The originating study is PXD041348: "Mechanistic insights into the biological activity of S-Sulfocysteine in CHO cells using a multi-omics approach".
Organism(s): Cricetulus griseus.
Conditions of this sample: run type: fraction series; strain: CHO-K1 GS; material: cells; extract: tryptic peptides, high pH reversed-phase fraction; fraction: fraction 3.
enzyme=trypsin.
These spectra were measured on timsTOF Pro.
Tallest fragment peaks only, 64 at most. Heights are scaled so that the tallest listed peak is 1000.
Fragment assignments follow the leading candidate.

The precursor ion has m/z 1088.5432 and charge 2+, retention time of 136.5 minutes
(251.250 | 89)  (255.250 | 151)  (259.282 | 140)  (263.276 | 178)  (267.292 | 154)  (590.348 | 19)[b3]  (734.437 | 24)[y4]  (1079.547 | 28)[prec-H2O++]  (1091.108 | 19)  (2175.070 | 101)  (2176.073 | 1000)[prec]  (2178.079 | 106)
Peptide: (+304.21)-GLDIAMMDMC(+57.02)PGEK(+304.21)
Match probability: 60%